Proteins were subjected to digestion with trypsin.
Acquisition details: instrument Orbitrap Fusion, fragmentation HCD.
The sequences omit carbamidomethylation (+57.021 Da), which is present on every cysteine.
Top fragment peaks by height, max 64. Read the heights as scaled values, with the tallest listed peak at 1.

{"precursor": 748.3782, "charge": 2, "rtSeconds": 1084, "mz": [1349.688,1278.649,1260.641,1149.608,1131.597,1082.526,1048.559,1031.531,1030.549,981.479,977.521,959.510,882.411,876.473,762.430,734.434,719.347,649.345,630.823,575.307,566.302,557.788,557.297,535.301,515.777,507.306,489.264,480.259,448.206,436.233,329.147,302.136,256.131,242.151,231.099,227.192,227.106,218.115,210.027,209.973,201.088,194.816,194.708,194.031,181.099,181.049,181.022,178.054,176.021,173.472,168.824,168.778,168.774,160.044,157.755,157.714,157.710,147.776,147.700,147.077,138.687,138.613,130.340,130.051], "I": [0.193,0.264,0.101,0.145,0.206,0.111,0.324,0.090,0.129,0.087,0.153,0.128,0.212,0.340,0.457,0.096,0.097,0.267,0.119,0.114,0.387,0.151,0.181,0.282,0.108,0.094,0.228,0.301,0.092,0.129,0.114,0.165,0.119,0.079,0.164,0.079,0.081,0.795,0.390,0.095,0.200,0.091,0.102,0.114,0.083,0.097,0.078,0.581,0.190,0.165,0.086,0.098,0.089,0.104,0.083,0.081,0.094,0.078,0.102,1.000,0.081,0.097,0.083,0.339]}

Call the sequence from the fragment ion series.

Since the precursor at m/z 748.3782 has charge 2+, its neutral mass is 1494.742 Da.

The y series goes from the C-terminus, and its starting value is water plus a proton (19.018):
y1 147.077: +128.059 = Q
y2 218.115: +71.038 = A
y4 448.206: +230.091 = a mass that would fit E + T, or M + V
Spacing between the final y ion and MH+: 1047.54 = a gap of unknown composition

Series: b; read from: N-terminus; start: a proton (1.007):
b2 242.151: +241.144 = a mass that would fit L/I + Q
b4 436.233: +194.082 = a mass that would fit G + H
b5 535.301: +99.068 = V
b6 649.345: +114.044 = N
b7 762.430: +113.085 = L/I
b8 876.473: +114.043 = N
b9 977.521: +101.048 = T
b10 1048.559: +71.038 = A
b11 1149.608: +101.049 = T
b12 1278.649: +129.041 = E
b13 1349.688: +71.039 = A
Step from the last b ion to MH+ less water: 128.05 = Q

From these steps alone: [gap 241.144][gap 194.082]VNLNTATEAQ. Each L may be isoleucine.

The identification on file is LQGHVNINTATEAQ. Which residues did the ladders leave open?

LQ weighs 241.143, for the gap of 241.144.
GH weighs 194.080, for the gap of 194.082.
The peptide's calculated mass is 1494.743 Da.

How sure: confident, 99%
Fragment assignments: 147.077 y1 +Q | 218.115 y2 +A | 448.206 y4 +TE | 242.151 b2 +LQ | 436.233 b4 +GH | 535.301 b5 +V | 649.345 b6 +N | 762.430 b7 +I | 876.473 b8 +N | 977.521 b9 +T | 489.264 b9^2 | 1048.559 b10 +A | 1149.608 b11 +T | 575.307 b11^2 | 1278.649 b12 +E | 1349.688 b13 +A | 130.051 y1-NH3 | 201.088 y2-NH3 | 329.147 y3-H2O | 959.510 b9-H2O | 480.259 b9-H2O^2 | 1030.549 b10-H2O | 1031.531 b10-NH3 | 515.777 b10-H2O^2 | 1131.597 b11-H2O | 566.302 b11-H2O^2 | 1260.641 b12-H2O | 630.823 b12-H2O^2 | 507.306 a5 | 734.434 a7 | 231.099 internal-TE | 302.136 internal-ATE